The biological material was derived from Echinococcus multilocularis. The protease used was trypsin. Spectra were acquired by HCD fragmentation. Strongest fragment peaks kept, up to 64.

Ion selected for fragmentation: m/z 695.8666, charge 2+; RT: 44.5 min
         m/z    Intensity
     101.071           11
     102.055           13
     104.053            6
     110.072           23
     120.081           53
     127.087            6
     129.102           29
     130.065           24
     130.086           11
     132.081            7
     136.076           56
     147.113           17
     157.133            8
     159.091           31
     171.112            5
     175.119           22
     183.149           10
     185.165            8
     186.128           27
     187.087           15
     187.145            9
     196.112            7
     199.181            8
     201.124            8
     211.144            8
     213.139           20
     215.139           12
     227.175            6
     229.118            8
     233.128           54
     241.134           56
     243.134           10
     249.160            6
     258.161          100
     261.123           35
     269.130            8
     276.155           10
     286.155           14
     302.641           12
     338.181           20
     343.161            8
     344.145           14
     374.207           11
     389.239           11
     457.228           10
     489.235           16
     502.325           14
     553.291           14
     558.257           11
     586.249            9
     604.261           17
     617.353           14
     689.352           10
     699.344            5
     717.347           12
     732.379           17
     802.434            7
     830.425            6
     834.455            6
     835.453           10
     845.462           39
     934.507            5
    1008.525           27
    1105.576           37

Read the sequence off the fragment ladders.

The precursor ion (m/z 695.8666, charge 2+) has a neutral mass of 1389.719 Da.

The y-ion series, read from the C-terminus, with a start of 19.018 (water plus a proton):
y1 147.113: +128.095 = K
y2 276.155: +129.042 = E
y3 389.239: +113.084 = L/I
y4 502.325: +113.086 = L/I
y5 617.353: +115.028 = D
y6 732.379: +115.026 = D
y7 845.462: +113.083 = L/I
y8 1008.525: +163.063 = Y
y9 1105.576: +97.051 = P
MH+ minus the last y ion: 285.15 = a gap that may be E + R, or V + W (this step gives no order)

Putting the steps together: {285.15}PYLDDLLEK. This is not a full sequence. Any L could be I.

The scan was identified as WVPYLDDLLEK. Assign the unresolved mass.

The gap of 285.15 is WV, calculated 285.148.
Total: 1389.718 Da calculated, 1389.719 Da from the precursor.

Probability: 0.99
Marked peaks:
mz,ion
102.055,imm(E)
129.102,y1-H2O
130.086,y1-NH3
136.076,imm(Y)
147.113,y1
159.091,imm(W)
258.161,a2
276.155,y2
286.155,b2
344.145,LDD internal
374.207,PYL internal
389.239,y3
457.228,LDDL internal
489.235,PYLD internal
502.325,y4
553.291,y9 2+
604.261,PYLDD internal
617.353,y5
717.347,PYLDDL internal
732.379,y6
845.462,y7
1008.525,y8
1105.576,y9